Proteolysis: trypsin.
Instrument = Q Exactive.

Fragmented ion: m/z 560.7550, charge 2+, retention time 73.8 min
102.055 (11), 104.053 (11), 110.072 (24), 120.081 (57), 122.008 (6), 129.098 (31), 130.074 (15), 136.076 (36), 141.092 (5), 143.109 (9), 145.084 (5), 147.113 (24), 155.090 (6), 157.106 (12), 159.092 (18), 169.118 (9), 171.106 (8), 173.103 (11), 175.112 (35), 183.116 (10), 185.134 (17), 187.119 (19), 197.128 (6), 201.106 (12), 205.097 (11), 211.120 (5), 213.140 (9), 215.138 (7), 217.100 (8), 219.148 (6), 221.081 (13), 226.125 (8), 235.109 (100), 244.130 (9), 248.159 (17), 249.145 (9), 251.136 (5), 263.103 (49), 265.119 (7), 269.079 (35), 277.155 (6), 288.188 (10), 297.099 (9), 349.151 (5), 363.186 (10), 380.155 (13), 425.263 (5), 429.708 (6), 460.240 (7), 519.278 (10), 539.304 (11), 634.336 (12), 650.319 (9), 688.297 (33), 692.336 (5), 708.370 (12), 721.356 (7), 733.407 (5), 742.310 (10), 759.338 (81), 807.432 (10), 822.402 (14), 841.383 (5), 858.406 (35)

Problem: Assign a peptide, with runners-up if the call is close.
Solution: DFVAC[Methylthio]NHLR (confidence 99%)

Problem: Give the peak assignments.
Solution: 235.109: a2, 759.338: y6, 120.081: imm F, 263.103: b2, 858.406: y7, 688.297: y5, 110.072: imm H, 539.304: y4, 742.310: y6-NH3, 429.708: y7(2+), 841.383: y7-NH3, 425.263: y3

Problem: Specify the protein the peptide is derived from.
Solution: Triacylglycerol lipase (PNLIPRP1, A0A8V0ZJ81), residues 275 to 283 (shared; other genes: 1).

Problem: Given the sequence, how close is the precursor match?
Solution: m/z calculated: 560.7550. Resulting error: +0.1 ppm.

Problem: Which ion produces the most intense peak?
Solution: At m/z 235.109: a2, corresponding to the first 2 residues (DF), charge 1+, minus CO.